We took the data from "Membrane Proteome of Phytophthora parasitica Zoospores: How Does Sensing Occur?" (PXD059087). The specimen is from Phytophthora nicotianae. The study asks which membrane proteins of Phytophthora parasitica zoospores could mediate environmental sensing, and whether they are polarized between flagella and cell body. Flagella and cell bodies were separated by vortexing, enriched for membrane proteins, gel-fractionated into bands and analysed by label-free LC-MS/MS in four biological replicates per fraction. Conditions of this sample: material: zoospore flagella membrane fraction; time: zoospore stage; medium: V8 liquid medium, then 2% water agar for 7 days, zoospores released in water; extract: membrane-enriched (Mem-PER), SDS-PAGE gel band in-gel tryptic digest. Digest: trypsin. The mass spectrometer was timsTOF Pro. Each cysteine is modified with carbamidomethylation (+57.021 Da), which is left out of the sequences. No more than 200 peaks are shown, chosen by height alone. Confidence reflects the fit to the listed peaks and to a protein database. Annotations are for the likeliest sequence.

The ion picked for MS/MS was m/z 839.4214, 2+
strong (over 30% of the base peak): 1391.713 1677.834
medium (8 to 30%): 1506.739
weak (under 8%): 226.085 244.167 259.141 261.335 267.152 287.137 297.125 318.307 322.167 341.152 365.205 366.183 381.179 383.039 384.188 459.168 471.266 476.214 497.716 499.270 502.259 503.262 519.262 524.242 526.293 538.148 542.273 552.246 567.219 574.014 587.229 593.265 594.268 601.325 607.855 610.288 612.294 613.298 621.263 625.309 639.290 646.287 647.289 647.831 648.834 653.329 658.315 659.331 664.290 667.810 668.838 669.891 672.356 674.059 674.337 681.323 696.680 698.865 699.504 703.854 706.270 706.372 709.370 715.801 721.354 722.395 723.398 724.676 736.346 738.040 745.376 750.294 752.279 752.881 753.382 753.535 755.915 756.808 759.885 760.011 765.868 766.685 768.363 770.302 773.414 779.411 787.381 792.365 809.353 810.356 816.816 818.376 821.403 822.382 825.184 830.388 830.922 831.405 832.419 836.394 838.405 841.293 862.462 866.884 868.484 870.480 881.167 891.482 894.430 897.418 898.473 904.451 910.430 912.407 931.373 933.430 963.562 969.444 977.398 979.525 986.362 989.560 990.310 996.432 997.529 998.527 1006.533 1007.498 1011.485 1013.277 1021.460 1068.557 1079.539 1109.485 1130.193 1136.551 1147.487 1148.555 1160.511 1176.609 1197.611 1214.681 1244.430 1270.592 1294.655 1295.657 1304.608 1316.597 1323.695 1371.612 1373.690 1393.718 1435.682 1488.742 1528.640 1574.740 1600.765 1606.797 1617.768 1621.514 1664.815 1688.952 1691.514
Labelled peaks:
244.167: y2+
259.141: a3+
287.137: b3+
366.183: b4-H2O+
384.188: b4+
499.270: y9++
502.259: y4+
524.242: internal PPEAE
593.265: b6-NH3+
594.268: b6-NH3+ isotope
601.325: y5+
610.288: b6+
647.831: y12++
653.329: a7+
664.290: b7-NH3+
672.356: y6+
681.323: b7+
753.382: y14++
792.365: b8-H2O+
830.922: precursor-NH3++
868.484: y8+
979.525: y9-H2O+
997.529: y9+
998.527: y9+ isotope
1068.557: y10+
1176.609: b12+
1197.611: y11+
1294.655: y12+
1295.657: y12+ isotope
1373.690: y13-H2O+
1391.713: y13+
1488.742: y14-NH3+
1606.797: y15+
1677.834: precursor+
Top hit: ATNPPEAEPVAVEEPK [0.99]
Mods: none | Monoisotopic mass: 1676.8257 Da | Intensity explained: 72% | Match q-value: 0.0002 | Observed mass: 1676.828 Da | Stretches of unproven order: P9-V10, P15-K16